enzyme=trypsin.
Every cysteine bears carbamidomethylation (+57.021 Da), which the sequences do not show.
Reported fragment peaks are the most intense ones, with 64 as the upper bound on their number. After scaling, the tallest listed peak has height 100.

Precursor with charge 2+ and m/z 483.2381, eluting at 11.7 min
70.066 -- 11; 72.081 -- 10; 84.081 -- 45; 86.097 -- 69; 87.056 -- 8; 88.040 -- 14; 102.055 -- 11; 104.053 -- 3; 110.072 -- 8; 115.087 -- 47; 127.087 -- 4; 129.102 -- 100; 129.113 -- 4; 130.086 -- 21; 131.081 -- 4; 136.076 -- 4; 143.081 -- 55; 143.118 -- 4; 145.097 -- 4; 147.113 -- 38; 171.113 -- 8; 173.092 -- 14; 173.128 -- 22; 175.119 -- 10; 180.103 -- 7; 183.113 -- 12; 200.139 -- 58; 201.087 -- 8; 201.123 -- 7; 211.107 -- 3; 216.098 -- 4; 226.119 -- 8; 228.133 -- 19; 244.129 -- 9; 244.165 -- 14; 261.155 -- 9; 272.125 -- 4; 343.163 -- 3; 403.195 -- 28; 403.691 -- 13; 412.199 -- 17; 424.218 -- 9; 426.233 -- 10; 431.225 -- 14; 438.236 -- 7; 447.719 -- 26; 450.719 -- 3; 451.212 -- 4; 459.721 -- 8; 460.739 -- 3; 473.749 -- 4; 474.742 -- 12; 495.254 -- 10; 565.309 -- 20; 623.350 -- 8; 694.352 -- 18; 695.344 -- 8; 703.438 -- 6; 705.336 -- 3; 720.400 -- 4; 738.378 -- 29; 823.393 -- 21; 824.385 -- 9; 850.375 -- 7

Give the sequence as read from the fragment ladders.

Since the precursor at m/z 483.2381 has charge 2+, its neutral mass is 964.462 Da.

y ladder, starting at 19.018 for water plus a proton, read from the C-terminus:
y1 147.113: +128.095 = K
y(n) 565.309: +418.196 = an unresolved gap
y(n) 694.352: +129.043 = E
y(n) 823.393: +129.041 = E
Step from the last y ion to MH+: 142.08 = tentatively A + A

b ions read from the N-terminal end; the starting point is a proton (1.007):
b2 143.081: +142.074 = tentatively A + A
b3 272.125: +129.044 = E

Reading, N- to C-terminus: <142.074>EE<418.196>K (unresolved stretches are given as masses).

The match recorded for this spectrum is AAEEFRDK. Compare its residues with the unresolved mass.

The gap of 142.074 is AA, calculated 142.074.
The gap of 418.196 is FRD, calculated 418.196.
Calculated mass 964.461 Da; observed 964.462 Da.

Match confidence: very strong
Ion assignments: 147.11: y1, 565.31: y4, 694.35: y5, 823.39: y6, 412.20: y6^2+, 447.72: y7^2+, 143.08: b2, 272.13: b3, 129.10: y1-18, 130.09: y1-17, 403.20: y6-18^2+, 403.69: y6-17^2+, 115.09: a2, 244.13: a3, 84.08: Imm-K-17, 88.04: Imm-D, 102.06: Imm-E, 129.11: Imm-R